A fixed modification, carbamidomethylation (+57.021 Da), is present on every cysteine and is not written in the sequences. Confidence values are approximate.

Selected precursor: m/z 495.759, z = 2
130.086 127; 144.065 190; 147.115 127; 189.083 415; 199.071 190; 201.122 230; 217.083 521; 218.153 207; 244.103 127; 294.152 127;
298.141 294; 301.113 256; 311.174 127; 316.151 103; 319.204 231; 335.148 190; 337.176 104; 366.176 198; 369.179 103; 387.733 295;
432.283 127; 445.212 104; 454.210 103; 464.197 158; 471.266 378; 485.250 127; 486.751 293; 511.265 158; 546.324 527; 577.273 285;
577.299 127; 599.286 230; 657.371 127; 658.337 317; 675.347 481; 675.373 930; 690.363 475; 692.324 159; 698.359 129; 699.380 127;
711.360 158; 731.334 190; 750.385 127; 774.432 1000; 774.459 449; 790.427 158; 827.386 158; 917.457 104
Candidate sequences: {"DTVENLTAK": "high"}
Modified residues: none; Chemical formula: C41H71N11O17; Theoretical neutral mass: 989.5029 Da; Bonds covered: 7 of 8; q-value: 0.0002; Source protein: Sperm-associated antigen 5 (SPAG5, Q96R06); Position in protein: 843-851; Organism: Homo sapiens; Residues the ladder does not order: D1-T2
Identified fragments: {"y1-NH3": 130.086, "y1": 147.115, "b2-H2O": 199.071, "y2-NH3": 201.122, "b2": 217.083, "y2": 218.153, "b3-H2O": 298.141, "b3": 316.151, "y3": 319.204, "y4": 432.283, "p-H2O(2+)": 486.751, "y5": 546.324, "y6-NH3": 658.337, "y6": 675.373, "y7": 774.432, "b8-NH3": 827.386}

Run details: The biological material was derived from Homo sapiens. enzyme=trypsin. Instrument: TripleTOF 5600.